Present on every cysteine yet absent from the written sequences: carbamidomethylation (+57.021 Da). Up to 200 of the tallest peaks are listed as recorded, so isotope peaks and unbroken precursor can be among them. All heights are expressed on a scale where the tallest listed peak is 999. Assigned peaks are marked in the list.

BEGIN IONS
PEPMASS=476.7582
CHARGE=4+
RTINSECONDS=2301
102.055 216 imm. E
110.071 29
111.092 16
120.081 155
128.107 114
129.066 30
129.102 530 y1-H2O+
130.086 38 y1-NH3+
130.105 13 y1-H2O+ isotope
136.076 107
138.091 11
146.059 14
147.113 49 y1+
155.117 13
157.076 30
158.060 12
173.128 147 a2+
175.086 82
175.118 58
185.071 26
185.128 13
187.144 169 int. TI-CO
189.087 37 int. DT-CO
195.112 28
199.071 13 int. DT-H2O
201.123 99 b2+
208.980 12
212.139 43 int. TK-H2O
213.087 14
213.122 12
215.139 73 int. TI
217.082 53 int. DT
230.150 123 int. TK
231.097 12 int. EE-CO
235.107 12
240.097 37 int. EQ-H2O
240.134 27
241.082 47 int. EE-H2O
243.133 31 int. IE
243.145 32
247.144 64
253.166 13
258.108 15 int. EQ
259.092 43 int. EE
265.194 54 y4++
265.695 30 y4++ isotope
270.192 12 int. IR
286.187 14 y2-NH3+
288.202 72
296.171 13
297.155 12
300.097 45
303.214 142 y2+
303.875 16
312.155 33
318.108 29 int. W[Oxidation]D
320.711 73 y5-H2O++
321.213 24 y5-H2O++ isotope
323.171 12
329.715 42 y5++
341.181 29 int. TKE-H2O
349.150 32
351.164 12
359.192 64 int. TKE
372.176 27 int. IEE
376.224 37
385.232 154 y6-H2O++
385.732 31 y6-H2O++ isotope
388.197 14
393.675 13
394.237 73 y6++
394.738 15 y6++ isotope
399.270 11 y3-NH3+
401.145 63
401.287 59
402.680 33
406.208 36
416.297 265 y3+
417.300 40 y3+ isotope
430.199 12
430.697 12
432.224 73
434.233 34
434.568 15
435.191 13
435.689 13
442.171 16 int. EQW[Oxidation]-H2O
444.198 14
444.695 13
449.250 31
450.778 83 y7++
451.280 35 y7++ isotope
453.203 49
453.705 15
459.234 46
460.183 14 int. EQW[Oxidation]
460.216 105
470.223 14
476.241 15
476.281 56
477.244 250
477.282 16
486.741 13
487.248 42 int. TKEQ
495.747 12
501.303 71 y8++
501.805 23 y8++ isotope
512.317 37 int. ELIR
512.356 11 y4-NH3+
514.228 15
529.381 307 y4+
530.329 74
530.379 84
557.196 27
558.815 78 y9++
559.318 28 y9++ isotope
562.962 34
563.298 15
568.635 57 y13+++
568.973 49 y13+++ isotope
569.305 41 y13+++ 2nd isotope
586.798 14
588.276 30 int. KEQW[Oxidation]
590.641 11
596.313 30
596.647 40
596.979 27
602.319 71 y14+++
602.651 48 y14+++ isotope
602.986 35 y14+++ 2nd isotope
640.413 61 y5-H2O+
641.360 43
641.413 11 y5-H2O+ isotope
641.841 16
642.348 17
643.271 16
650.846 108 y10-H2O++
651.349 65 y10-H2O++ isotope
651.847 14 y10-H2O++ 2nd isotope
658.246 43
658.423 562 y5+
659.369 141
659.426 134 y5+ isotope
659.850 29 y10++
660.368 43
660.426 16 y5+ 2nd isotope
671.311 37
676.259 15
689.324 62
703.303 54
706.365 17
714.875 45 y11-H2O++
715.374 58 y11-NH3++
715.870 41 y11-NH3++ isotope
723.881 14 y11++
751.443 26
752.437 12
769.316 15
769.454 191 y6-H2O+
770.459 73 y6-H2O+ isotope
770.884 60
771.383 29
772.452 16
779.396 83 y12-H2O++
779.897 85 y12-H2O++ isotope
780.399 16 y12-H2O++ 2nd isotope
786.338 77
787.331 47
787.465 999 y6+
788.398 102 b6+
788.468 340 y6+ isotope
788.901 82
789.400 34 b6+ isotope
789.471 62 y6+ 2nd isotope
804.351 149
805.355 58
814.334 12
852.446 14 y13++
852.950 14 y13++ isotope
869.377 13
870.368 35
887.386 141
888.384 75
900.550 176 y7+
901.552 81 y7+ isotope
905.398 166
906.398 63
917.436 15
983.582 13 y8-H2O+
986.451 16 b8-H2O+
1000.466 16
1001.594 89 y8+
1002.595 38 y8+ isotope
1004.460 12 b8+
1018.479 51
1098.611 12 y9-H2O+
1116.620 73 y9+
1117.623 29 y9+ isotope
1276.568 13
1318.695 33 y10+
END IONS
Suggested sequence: VTKEQW[Oxidation]DTIEELIRK (confidence 0.90)
PTMs: oxidation on W6
Mass error: -0.7 ppm
Bonds covered: 13 of 14
Precursor neutral mass: 1903.004 Da

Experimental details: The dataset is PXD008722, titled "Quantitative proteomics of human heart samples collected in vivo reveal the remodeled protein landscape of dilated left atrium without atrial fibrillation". The sample derives from Homo sapiens. Sample conditions: material: right atrium biopsy; clinical group: mitral valve regurgitation; fraction: 9. The enzyme used for digestion was trypsin. Fragment spectra were generated by HCD and measured on Q Exactive.